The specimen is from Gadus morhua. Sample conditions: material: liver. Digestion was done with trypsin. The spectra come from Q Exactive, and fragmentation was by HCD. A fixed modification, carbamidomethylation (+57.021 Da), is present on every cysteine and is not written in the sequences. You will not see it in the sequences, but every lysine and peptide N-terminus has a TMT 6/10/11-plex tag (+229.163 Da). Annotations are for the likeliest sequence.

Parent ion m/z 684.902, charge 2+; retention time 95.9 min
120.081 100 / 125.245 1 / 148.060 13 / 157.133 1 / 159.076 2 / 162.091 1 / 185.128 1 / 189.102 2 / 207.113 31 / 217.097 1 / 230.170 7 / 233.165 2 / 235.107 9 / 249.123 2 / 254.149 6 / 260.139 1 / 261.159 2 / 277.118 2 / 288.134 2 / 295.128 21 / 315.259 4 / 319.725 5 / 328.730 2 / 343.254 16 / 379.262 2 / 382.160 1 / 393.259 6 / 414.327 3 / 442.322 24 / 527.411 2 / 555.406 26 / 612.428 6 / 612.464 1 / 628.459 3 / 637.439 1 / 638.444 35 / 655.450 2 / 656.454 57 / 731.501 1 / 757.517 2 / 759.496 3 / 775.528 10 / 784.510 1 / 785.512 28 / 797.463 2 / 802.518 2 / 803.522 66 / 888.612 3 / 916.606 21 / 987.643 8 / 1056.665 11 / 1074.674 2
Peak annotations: 148.060 is y1+ +E; 295.128 is y2+ +F; 382.160 is y3+ +S; 343.254 is b1+ +L; 442.322 is b2+ +V; 555.406 is b3+ +L; 656.454 is b4+ +T; 803.522 is b5+ +F; 916.606 is b6+ +L; 987.643 is b7+ +A; 1074.674 is b8+ +S; 277.118 is y2-H2O+; 638.444 is b4-H2O+; 785.512 is b5-H2O+; 1056.665 is b8-H2O+; 315.259 is a1+; 414.327 is a2+; 527.411 is a3+; 628.459 is a4+; 775.528 is a5+; 888.612 is a6+; 157.133 is int(LA-CO); 159.076 is int(AS); 185.128 is int(LA); 207.113 is int(SF-CO); 217.097 is int(SF-H2O); 233.165 is int(FL-CO); 235.107 is int(SF); 249.123 is int(TF); 261.159 is int(FL); 120.081 is imm F; 230.170 is tag ion
Possible peptides:
1. LVLTFLASFE [near certain, 99%]
PTMs: only the fixed ones
Monoisotopic mass: 1367.7903 Da
Explained intensity: 91%
Bond coverage: 9 of 9
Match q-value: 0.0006
Neutral mass: 1367.789 Da